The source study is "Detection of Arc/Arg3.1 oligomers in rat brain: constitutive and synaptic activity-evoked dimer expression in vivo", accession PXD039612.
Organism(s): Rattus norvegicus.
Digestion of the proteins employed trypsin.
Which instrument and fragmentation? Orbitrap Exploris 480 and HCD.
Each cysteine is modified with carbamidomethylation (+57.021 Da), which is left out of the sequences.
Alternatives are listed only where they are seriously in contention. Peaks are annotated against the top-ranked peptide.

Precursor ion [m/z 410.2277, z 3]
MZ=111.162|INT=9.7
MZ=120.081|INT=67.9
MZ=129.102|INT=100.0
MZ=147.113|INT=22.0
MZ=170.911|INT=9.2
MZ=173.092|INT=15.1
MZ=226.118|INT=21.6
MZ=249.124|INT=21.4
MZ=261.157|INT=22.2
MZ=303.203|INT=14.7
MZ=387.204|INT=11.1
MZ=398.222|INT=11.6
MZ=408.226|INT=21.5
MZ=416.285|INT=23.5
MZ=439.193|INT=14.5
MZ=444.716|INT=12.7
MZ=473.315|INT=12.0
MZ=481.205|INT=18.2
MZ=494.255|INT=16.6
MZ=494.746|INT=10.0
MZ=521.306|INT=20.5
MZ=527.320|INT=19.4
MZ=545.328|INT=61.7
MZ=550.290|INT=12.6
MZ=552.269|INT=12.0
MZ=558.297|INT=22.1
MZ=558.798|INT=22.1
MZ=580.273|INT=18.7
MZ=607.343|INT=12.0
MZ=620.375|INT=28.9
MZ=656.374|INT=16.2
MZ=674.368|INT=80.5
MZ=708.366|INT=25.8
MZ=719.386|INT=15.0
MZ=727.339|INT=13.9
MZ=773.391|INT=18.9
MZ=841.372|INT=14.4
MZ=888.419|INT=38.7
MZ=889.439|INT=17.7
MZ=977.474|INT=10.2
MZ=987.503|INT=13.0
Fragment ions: 120.081 (Imm-F), 129.102 (y1-H2O), 147.113 (y1), 261.157 (y2), 387.204 (y6++), 398.222 (internal-HLF), 408.226 (y3), 444.716 (y7++), 481.205 (internal-DN[Deamidated]HL), 494.255 (y8++), 521.306 (y4), 558.297 (y9++), 558.798 (y9++ isotope), 708.366 (b6), 773.391 (y6), 888.419 (y7), 987.503 (y8)
Peptide call: IKVDN[Deamidated]HLFNK
Confidence: high, 98%
Modifications: deamidation on N5; Elemental formula: C56H89N15O16; Theoretical neutral mass: 1227.6612 Da; Intensity explained: 49%; Cleavages seen: 8 of 9; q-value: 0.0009; Order taken from the database: N5-H6